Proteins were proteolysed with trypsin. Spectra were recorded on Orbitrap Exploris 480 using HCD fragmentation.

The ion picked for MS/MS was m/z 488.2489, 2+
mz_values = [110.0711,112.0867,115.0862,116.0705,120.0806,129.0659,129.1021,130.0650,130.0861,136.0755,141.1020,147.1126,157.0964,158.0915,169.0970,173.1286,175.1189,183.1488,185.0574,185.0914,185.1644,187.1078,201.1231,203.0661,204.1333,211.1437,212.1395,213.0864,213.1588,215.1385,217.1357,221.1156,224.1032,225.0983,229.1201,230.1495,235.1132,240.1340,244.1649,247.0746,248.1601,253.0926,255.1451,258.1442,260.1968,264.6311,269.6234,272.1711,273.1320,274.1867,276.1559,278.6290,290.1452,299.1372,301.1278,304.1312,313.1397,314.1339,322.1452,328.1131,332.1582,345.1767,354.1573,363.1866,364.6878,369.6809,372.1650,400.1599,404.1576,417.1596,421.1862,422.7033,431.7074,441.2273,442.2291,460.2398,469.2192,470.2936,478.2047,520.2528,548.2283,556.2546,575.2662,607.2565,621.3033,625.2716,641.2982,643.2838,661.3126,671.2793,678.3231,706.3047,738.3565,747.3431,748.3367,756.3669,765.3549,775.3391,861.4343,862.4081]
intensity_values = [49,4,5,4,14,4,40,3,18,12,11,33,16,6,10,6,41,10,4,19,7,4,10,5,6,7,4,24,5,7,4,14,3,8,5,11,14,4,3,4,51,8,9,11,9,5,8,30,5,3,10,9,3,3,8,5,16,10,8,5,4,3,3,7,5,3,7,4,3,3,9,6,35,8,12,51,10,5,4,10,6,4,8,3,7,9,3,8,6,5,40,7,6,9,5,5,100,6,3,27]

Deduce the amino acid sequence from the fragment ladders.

A precursor at m/z 488.2489 with charge 2+ means a neutral mass of 974.483 Da.

y ions, from the C-terminus, starting at water plus a proton (19.018):
y1 175.1189: +156.1011 = R
y2 290.1452: +115.0263 = D
y3 421.1862: +131.0410 = M
y4 520.2528: +99.0666 = V
y5 621.3033: +101.0505 = T
y6 678.3231: +57.0198 = G
y7 765.3549: +87.0318 = S
y8 862.4081: +97.0532 = P
Delta (MH+ - last y): 113.08 = L/I

Sequence matched: LPSGTVMDR (theoretical mass 974.486 Da). The masses do not tell L from I, so that choice is not read from the ladders.

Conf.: very strong
Fragment matches: y(7)+ (765.3549) | y(1)+ (175.1189) | y(6)+ (678.3231) | y(8)++ (431.7074) | y(8)+ (862.4081) | internal PSGTV (442.2291) | internal GTV (258.1442) | a(2)+ (183.1488) | y(4)+ (520.2528) | y(3)+ (421.1862) | y(7)-H2O+ (747.3431) | y(5)+ (621.3033) | b(2)+ (211.1437) | y(8)-H2O++ (422.7033) | y(1)-NH3+ (158.0915) | internal GTV-H2O (240.1340) | imm R-NH3 (112.0867) | internal SGTV (345.1767) | y(2)+ (290.1452) | y(3)-NH3+ (404.1576)